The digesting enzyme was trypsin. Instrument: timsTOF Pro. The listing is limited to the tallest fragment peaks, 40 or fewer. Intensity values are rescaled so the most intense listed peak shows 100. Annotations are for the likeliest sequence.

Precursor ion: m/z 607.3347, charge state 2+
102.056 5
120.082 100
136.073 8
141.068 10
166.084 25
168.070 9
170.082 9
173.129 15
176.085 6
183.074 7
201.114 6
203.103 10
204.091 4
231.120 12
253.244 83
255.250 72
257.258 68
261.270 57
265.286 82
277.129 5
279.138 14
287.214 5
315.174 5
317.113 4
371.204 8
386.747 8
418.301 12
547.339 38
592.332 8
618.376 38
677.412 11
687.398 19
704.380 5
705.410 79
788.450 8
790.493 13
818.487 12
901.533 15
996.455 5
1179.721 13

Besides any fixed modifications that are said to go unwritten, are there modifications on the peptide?
Modified: yes (a TMTpro tag on the N-terminus).

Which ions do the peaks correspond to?
imm(F) 120.08
b4 705.41
b2 547.34
b3 618.38
y1 166.08
b4-H2O 687.40
b6-H2O 901.53
a5 790.49
b5 818.49
b1 418.30
a4 677.41
imm(E) 102.06

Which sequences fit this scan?
[TMTpro]-LEASITEF
Confidence in the match: 99%

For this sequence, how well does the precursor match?
The theoretical m/z is 607.3354, which gives an error of -1.2 ppm.

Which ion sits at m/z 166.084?
m/z: 166.084 | Ion: y1 | Description: the last residue (F), charge 1+

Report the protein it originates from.
Thioredoxin (Txn, A0A8C2LND3), residues 97 to 104.

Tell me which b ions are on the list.
b1, b2, b3, b4 and b5.